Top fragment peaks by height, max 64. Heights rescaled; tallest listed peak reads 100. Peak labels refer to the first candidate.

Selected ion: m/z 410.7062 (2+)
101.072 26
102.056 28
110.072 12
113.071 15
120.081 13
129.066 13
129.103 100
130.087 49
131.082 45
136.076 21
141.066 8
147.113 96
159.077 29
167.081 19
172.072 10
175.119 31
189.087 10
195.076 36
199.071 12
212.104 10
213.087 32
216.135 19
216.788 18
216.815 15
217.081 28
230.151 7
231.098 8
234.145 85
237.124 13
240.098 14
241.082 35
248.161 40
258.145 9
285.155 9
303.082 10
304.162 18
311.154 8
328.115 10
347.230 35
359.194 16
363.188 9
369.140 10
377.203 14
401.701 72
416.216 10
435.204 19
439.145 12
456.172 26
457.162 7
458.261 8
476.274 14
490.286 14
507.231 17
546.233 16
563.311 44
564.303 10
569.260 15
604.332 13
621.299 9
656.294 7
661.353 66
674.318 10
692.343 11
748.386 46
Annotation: y_1 +K (147.11), y_2 +S (234.15), y_3 +I (347.23), y_4 +E (476.27), y_6 +ES (692.34), y_1-H2O (129.10), y_1-NH3 (130.09), y_2-H2O (216.14), y_4-H2O (458.26), b_2-H2O (240.10), b_2-NH3 (241.08), b_3-NH3 (328.12), b_4-H2O (456.17), b_4-NH3 (457.16), b_5-H2O (569.26), b_6-H2O (656.29), a_1 (101.07), precursor-H2O^2 (401.70), immonium E (102.06)
Rank 1: QESEISK
Assignment confidence: 0.99
Chemical formula: C33H57N9O15
Calculated monoisotopic mass: 819.3974 Da
Precursor mass error: +0.5 ppm
Explained intensity: 44%
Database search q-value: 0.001
Source protein: Adaptin ear-binding coat-associated protein 1 (NECAP1, Q8NC96)
Protein's organism: Homo sapiens
Observed mass: 819.398 Da
Probably mixed in: ASGNLETK [z=2] - b_2 (159.08), y_2 (248.16), y_3 (377.20), y_4 (490.29), y_5 (604.33), y_6 (661.35), y_7 (748.39)

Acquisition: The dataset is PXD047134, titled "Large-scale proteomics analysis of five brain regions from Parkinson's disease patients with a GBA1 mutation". The origin of the sample is Homo sapiens. Sample details: material: brain tissue; clinical group: idiopathic Parkinson's disease. Cleavage enzyme: trypsin. MS2 spectra: HCD, acquired on Q Exactive HF.